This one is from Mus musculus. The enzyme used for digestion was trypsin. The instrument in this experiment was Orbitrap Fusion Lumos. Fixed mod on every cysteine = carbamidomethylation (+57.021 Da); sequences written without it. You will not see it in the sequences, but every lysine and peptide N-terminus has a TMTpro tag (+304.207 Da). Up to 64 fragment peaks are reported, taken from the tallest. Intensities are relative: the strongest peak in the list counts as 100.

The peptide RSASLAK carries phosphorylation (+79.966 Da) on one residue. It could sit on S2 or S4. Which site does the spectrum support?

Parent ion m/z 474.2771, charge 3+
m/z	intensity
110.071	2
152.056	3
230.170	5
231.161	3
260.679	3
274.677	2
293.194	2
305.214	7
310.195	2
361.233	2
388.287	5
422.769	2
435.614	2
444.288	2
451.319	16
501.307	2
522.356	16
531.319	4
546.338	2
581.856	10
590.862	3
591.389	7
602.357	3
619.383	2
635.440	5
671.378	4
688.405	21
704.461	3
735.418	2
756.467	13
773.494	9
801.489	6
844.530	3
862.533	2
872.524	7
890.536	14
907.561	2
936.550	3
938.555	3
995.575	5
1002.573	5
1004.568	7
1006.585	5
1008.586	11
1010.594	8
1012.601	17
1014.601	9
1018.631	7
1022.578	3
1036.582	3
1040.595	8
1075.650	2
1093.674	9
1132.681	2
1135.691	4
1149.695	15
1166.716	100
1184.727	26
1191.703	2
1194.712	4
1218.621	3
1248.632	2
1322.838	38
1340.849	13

Site = S4; peptide = RSAS[Phospho]LAK. Supporting ion data: b2^2+ at 274.677, b3^2+ at 310.195 and b3 at 619.383. Fit: S4, not S2.

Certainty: firm, 99%
Peak annotations:
688.405 b4-H3PO4
522.356 y2
451.319 y1
591.389 a3
305.214 cleaved tag
872.524 b6-H3PO4
801.489 b5-H3PO4
635.440 y3
531.319 b2-NH3
704.461 y4-H3PO4
231.161 b1^2+
602.357 b3-NH3
274.677 b2^2+
310.195 b3^2+
862.533 y6-H3PO4
619.383 b3